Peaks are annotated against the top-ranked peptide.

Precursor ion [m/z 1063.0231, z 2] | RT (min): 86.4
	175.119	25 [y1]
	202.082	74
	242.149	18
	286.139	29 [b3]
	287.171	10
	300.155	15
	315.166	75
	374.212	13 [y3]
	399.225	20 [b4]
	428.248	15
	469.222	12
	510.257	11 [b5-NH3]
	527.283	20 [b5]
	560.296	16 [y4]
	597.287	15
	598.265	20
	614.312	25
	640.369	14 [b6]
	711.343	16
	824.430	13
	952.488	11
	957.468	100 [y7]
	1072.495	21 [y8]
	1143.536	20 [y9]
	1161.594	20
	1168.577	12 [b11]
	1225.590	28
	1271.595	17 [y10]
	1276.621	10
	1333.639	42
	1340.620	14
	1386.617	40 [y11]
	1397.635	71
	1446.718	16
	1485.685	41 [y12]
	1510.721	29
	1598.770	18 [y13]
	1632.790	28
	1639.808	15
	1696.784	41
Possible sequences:
#1 GDILQIVDQADPNWWQAR	0.99
Matched intensity: 40%
Bond coverage: 12 of 17

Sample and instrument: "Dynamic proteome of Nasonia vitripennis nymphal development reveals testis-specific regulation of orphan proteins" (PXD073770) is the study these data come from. The sample was taken from Nasonia vitripennis. Enzyme: trypsin. Note that the instrument was Q Exactive HF.